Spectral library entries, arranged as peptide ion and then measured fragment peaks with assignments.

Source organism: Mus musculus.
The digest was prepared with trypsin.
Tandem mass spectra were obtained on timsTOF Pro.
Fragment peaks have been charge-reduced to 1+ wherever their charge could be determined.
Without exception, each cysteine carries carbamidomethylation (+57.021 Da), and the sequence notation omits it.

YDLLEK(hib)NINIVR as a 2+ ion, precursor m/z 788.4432
274.188: 2 (y2) | 279.097: 4 (b2) | 387.271: 2 (y3) | 392.182: 12 (b3) | 471.246: 1 (internal DLLE) | 477.270: 3 (a4) | 501.314: 10 (y4) | 505.266: 6 (b4)
521.221: 1 | 606.314: 2 (a5) | 614.399: 7 (y5) | 634.309: 8 (b5) | 685.383: 1 | 728.442: 20 (y6) | 735.359: 2 | 820.447: 2 (a6)
830.430: 2 (b6-H2O) | 848.441: 8 (b6) | 942.575: 20 (y7) | 962.485: 2 (b7) | 1053.595: 2 | 1058.541: 1 (b8-NH3) | 1071.617: 26 (y8) | 1075.571: 5 (b8)
1166.686: 1 (y9-H2O) | 1184.701: 13 (y9) | 1189.613: 1 (b9) | 1279.776: 2 (y10-H2O) | 1297.786: 15 (y10) | 1302.698: 2 (b10) | 1401.769: 1 (b11) | 1540.834: 1
1558.859: 16 | 1575.876: 100 (p) | 1924.957: 1
P(correct): 90%